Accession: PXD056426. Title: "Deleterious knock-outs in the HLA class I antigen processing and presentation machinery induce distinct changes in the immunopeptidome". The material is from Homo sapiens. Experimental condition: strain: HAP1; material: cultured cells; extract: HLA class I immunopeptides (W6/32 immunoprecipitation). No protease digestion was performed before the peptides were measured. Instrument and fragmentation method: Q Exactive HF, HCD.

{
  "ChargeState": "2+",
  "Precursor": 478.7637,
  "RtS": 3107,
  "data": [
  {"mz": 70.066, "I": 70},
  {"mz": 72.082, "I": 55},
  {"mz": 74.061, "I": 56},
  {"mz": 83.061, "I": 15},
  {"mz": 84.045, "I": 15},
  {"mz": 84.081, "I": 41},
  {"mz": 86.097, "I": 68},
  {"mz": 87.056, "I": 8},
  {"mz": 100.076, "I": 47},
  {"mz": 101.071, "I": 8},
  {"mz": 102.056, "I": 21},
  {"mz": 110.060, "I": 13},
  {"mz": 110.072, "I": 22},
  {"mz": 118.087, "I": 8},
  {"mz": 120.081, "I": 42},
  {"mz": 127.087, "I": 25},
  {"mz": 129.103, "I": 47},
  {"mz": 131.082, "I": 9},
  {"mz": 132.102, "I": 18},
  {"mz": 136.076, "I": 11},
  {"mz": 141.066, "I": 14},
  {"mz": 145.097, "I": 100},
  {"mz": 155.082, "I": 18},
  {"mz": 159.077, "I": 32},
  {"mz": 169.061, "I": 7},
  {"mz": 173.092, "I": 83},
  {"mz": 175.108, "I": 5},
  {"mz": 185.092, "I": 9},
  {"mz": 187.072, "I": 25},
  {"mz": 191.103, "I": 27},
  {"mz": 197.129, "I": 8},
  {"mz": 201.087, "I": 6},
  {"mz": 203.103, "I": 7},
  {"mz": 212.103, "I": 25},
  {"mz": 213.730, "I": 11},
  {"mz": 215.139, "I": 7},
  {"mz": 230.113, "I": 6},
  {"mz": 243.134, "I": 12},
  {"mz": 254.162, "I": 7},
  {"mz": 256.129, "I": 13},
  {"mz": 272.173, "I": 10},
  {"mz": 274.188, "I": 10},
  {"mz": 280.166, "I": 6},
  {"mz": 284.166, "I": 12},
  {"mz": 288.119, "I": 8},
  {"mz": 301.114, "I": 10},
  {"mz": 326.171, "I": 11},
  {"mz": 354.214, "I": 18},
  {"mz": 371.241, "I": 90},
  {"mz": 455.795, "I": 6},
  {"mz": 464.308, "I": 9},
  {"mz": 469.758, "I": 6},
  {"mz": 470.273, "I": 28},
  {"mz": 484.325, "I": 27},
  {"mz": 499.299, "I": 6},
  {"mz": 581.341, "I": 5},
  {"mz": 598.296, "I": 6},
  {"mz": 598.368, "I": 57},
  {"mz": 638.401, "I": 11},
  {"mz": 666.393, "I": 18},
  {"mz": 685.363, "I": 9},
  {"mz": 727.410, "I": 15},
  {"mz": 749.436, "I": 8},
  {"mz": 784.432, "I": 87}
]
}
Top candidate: ATGENLPRV
Confidence: almost certain, 99%
Modifications: none; Formula: C40H69N13O14; Monoisotopic mass: 955.5087 Da; Error: +4.3 ppm; Bond coverage: 7 of 8; Observed mass: 955.513 Da
Assigned peaks: 118.09 (y1), 274.19 (y2), 371.24 (y3), 484.33 (y4), 598.37 (y5), 727.41 (y6), 784.43 (y7), 173.09 (b2), 230.11 (b3), 100.08 (y1-H2O), 354.21 (y3-NH3), 581.34 (y5-NH3), 155.08 (b2-H2O), 212.10 (b3-H2O), 145.10 (a2), 469.76 (p-H2O²⁺), 131.08 (int TG-CO), 141.07 (int TG-H2O), 159.08 (int TG), 169.06 (int GE-H2O), 187.07 (int GE), 254.16 (int PR), 288.12 (int TGE), 301.11 (int GEN), 70.07 (immonium P), 72.08 (immonium V), 74.06 (immonium T), 84.05 (immonium E-H2O), 86.10 (immonium L/I), 87.06 (immonium N), 102.06 (immonium E)